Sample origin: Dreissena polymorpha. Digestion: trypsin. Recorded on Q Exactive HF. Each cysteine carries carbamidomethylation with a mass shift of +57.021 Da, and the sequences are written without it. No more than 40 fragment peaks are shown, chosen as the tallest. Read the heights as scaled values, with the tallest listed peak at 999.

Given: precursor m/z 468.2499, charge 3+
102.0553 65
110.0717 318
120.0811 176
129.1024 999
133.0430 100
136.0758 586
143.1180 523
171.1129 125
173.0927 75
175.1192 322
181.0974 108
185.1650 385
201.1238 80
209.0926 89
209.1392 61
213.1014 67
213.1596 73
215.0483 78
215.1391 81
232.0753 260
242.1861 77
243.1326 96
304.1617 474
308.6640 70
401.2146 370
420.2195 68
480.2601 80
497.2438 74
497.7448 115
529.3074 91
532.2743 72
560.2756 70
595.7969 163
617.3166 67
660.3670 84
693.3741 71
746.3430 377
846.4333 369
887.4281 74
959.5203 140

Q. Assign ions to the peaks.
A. Imm-E 102.0553, Imm-C(cam) 133.0430, y1 175.1192, a2 185.1650, b2 213.1596, y2 304.1617, y8(2+) 480.2601, y4 532.2743, y9(2+) 560.2756, y10(2+) 595.7969, y5 660.3670, y7 846.4333, y8 959.5203

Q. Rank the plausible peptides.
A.
  VIACIGEKLDER (0.99)

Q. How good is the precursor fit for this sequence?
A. Calculated m/z: 468.2501; error: -0.5 ppm.